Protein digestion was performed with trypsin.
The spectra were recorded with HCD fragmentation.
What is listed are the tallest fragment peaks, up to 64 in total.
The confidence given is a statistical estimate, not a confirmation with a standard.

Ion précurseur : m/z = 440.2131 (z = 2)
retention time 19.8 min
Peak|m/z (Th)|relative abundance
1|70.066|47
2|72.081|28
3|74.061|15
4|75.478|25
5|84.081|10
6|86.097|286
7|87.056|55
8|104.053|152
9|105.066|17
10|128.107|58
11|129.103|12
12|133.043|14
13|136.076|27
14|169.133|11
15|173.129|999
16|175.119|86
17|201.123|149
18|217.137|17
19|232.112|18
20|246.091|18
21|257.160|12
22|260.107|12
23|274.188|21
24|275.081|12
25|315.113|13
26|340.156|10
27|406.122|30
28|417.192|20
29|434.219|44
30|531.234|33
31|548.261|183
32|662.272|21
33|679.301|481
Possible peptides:
  SIMNC(cam)VR [99%]
Modified residues: carbamidomethylation on C5
Monoisotopic mass: 878.4102 Da
Precursor mass error: +1.6 ppm
Explained intensity: 91%
Bond coverage: 5 of 6
Peak assignments:
173.13: a2
679.30: y5
86.10: imm L/I
548.26: y4
104.05: imm M
201.12: b2
175.12: y1
87.06: imm N
434.22: y3
531.23: y4-17
406.12: int(MNC(cam))
72.08: imm V
274.19: y2
662.27: y5-17
417.19: y3-17
246.09: int(MN)
232.11: int(C(cam)V-28)
133.04: imm C(cam)
257.16: y2-17
275.08: int(NC(cam))
260.11: int(C(cam)V)
340.16: y5^2+